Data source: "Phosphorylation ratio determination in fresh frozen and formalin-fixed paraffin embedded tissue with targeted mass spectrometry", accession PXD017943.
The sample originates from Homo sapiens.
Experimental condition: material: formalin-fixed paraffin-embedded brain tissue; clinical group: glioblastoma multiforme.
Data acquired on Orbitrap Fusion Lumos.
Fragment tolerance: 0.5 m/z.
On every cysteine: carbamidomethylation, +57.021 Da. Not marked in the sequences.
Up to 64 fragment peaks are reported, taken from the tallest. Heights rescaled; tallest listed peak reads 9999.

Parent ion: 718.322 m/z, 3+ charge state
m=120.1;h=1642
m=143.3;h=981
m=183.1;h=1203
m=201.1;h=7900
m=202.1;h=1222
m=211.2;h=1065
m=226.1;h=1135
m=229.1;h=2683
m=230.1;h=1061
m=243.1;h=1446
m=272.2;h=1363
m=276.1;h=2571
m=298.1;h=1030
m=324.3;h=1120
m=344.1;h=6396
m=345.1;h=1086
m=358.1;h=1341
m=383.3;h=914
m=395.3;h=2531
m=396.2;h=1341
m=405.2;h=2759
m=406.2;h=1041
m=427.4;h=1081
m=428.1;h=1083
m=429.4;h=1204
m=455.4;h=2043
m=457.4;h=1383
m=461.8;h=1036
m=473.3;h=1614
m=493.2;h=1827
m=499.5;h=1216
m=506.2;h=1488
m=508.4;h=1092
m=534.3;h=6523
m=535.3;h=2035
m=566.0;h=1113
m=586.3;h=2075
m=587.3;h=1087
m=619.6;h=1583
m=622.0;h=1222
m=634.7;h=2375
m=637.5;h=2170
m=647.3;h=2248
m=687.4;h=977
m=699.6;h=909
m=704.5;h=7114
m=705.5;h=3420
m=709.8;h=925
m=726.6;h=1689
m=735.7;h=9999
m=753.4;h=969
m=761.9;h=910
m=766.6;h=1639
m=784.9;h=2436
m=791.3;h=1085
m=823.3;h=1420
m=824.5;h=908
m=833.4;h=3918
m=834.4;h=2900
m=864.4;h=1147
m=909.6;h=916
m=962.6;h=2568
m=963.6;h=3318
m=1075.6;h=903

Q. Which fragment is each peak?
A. y12 2+ = 735.7, a2 = 201.1, y6 = 704.5, y4 = 534.3, b3 = 344.1, y7 = 833.4, y6 isotope = 705.5, y3 = 405.2, b2 = 229.1, y2 = 276.1, y8 = 962.6, y5 = 647.3, b5 = 586.3, y4 isotope = 535.3, y5 2+ = 324.3, y3 isotope = 406.2, y9 = 1075.6

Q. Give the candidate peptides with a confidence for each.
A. DLDLEPLS[Phospho]DLEEGLEETR - high, 99%

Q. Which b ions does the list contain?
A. b2, b3 and b5.

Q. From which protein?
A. Lysine-specific demethylase 5A (KDM5A, P29375), residues 1104 to 1121.